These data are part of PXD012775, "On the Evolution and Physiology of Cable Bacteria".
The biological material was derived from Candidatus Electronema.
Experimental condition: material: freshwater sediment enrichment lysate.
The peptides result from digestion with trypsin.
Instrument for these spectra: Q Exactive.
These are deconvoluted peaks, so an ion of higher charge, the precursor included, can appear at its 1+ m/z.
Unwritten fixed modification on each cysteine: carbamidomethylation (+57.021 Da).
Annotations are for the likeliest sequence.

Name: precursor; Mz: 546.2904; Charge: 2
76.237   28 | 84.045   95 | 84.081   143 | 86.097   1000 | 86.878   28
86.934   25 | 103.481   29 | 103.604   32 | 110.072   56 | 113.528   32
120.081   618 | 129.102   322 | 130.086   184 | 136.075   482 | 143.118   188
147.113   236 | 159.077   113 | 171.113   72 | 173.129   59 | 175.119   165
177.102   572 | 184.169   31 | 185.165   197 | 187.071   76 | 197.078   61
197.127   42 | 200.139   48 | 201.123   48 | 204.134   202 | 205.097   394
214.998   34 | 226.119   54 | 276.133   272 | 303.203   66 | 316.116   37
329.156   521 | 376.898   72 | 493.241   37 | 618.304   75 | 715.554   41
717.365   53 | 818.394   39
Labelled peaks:
* 147.113 = y1+
* 204.134 = y2+
* 303.203 = y3+
* 618.304 = y6+
* 205.097 = b2+
* 276.133 = b3+
* 129.102 = y1-H2O+
* 130.086 = y1-NH3+
* 177.102 = a2+
* 316.116 = int(ADE)
* 84.045 = E-H2O immonium
* 84.081 = K-NH3 immonium
* 120.081 = F immonium
Best hit: GFAVVADEVGK
Confidence: 0.99
Monoisotopic mass: 1090.5659 Da
Precursor mass error: +0.3 ppm
Cleavages seen: 6 of 10
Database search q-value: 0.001
Protein: Methyl-accepting chemotaxis protein (CDV28_10520, A0A521G3L5)
Location: 860-870